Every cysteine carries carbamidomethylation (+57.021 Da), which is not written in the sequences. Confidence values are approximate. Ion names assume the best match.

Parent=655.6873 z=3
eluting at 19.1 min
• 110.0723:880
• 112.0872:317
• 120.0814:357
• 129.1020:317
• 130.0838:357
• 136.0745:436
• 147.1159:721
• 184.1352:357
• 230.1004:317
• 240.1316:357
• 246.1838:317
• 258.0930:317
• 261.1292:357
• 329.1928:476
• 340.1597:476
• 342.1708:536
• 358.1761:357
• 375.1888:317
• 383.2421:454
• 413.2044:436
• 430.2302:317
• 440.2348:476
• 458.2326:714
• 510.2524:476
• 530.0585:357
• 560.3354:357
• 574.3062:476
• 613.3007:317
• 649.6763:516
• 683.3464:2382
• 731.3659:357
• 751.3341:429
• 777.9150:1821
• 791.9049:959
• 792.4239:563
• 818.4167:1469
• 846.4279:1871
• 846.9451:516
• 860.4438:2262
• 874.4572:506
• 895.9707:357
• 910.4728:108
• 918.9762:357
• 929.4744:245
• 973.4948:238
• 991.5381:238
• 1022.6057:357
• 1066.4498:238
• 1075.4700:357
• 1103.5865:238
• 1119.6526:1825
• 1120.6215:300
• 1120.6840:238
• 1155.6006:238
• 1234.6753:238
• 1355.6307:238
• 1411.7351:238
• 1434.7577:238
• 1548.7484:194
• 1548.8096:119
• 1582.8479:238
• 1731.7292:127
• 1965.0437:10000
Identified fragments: 110.0723 (H immonium) | 112.0872 (R-NH3 immonium) | 129.1020 (y1-H2O) | 130.0838 (y1-NH3) | 136.0745 (Y immonium) | 246.1838 (y2) | 329.1928 (a3) | 340.1597 (b3-NH3) | 342.1708 (b7^2+) | 383.2421 (y3) | 458.2326 (b4) | 560.3354 (y9^2+) | 649.6763 (prec-H2O^3+) | 683.3464 (b7) | 791.9049 (b14^2+) | 860.4438 (b15^2+) | 895.9707 (y16-H2O^2+) | 1022.6057 (y8) | 1119.6526 (y9) | 1355.6307 (b12-NH3)
Rank 1: RAETPAGYPCIRPIHVK
How sure: fairly confident
Modifications: only the fixed ones; Formula: C87H141N27O23S; Theoretical neutral mass: 1964.0414 Da; Intensity explained: 34%; Bond coverage: 6 of 16; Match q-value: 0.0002; Order taken from the database: R1-T4, P5-G7, C10-I14, V16-K17

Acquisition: The sample comes from Arabidopsis thaliana. Protein digestion was performed with trypsin. Mass spectrometer used: TripleTOF 5600.